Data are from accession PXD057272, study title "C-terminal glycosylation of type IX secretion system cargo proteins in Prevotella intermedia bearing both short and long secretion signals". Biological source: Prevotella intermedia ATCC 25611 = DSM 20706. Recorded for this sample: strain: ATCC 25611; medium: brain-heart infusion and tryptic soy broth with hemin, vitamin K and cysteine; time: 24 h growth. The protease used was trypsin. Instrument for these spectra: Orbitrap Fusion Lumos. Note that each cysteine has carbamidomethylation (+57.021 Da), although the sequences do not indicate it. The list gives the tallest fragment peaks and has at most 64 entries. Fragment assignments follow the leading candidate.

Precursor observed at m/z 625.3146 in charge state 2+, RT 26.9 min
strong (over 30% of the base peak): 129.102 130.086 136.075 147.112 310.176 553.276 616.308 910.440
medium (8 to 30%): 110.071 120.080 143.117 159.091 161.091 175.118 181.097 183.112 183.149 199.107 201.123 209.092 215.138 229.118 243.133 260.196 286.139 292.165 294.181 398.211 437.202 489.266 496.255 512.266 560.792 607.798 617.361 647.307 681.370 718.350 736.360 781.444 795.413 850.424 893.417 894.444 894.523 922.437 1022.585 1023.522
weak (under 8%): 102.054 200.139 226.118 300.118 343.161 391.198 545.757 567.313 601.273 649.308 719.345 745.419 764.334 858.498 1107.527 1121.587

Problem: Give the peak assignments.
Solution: {"y1": 147.112, "y2": 310.176, "y3": 496.255, "y4": 553.276, "y5": 681.370, "y6": 795.413, "y6(2+)": 398.211, "y7": 910.440, "y8": 1023.522, "y8(2+)": 512.266, "y9(2+)": 560.792, "y1-H2O": 129.102, "y1-NH3": 130.086, "y2-H2O": 292.165, "y7-NH3": 893.417, "b2-H2O": 209.092, "b4-H2O": 437.202, "b7-H2O": 736.360, "b8-H2O": 922.437, "a1": 102.054, "a2": 199.107, "precursor-H2O(2+)": 616.308, "int(LDN)": 343.161, "imm. Y": 136.075, "imm. W": 159.091}

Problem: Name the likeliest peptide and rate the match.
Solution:
- EPLDNKGWYK | 0.99
Further peaks fit a co-eluting peptide: VEGALTYKIEK/2 at m/z 625.85, with b2 229.118, b3 286.139, y6 781.444, y7 894.523, y9 1022.585